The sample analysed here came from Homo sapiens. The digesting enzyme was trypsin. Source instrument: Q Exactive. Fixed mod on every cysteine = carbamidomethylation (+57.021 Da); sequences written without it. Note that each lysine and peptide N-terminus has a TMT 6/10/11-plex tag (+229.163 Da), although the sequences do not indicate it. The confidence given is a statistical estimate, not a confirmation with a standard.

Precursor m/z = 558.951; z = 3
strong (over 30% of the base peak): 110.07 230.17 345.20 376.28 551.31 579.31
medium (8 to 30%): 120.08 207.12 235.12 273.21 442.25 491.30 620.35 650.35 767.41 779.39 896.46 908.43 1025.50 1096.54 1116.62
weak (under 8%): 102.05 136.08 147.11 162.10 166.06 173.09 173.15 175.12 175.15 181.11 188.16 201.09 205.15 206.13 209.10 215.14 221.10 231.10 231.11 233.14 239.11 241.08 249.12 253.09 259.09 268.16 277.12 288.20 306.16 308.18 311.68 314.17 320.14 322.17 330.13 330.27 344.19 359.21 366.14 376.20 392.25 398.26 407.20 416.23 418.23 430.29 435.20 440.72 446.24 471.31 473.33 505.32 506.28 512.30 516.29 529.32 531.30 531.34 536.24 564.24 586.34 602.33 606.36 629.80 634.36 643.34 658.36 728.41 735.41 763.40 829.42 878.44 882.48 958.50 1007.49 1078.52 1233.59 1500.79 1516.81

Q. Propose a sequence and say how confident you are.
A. DPHAEEFEDK - near certain

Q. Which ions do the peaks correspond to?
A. E immonium 102.05 | H immonium 110.07 | F immonium 120.08 | int(AE-CO) 173.09 | int(AE) 201.09 | int(PH-CO) 207.12 | int(HA) 209.10 | whole tag 230.17 | int(EE-CO) 231.10 | int(PH) 235.12 | int(EE-H2O) 241.08 | int(EF-CO) 249.12 | int(EE) 259.09 | int(EF) 277.12 | int(PHA) 306.16 | int(AEE) 330.13 | b1+ 345.20 | y1+ 376.28 | int(PHAE) 435.20 | b2+ 442.25 | y2+ 491.30 | a3+ 551.31 | int(PHAEE) 564.24 | b3+ 579.31 | y3-H2O+ 602.33 | y3+ 620.35 | b4+ 650.35 | y4+ 767.41 | b5+ 779.39 | y5-H2O+ 878.44 | y5+ 896.46 | b6+ 908.43 | y6-H2O+ 1007.49 | y6+ 1025.50 | y7-H2O+ 1078.52 | y7+ 1096.54 | y8+ 1233.59

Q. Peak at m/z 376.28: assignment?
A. m/z 376.28 is y1+: the last residue (K), charge 1+.

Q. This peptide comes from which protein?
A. EH domain-binding protein 1 (EHBP1, Q8NDI1), residues 87 to 96.

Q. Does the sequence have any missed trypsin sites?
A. Zero.